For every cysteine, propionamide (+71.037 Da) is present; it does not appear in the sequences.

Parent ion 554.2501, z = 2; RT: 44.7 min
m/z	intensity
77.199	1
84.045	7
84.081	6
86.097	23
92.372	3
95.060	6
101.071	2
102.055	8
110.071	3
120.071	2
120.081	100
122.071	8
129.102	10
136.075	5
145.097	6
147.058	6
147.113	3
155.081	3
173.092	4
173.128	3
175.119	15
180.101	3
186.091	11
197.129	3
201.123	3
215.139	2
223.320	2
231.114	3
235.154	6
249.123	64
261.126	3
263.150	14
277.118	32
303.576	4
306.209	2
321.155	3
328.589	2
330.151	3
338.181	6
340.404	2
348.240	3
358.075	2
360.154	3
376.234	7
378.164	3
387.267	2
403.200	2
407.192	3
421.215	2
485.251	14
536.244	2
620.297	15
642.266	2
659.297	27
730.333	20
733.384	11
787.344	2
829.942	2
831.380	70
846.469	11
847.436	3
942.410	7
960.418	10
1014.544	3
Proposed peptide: FETACFYR
Conf.: 99%
Elemental formula: C51H70N12O14S | Matched intensity: 67% | Backbone bonds with an ion: 7 of 7 | Source protein: Glyoxalase domain-containing protein 4 (GLOD4, A0AAF6DM94)
Interpreted peaks: 84.045 imm. E-H2O; 102.055 imm. E; 120.081 imm. F; 136.075 imm. Y; 145.097 int(TA-CO); 155.081 int(TA-H2O); 173.092 int(TA); 175.119 y1; 249.123 a2; 277.118 b2; 321.155 y2-NH3; 330.151 y4^2+; 338.181 y2; 360.154 b3-H2O; 378.164 b3; 407.192 y6-H2O^2+; 485.251 y3; 642.266 y4-NH3; 659.297 y4; 730.333 y5; 831.380 y6; 942.410 y7-H2O; 960.418 y7

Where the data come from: The analysed material came from Bos taurus. Recorded for this sample: strain: German Holstein; material: kidney cortex and medulla; medium: total mixed ration, 15% crude protein. The protein sample was treated with trypsin for digestion. Run on Q Exactive HF.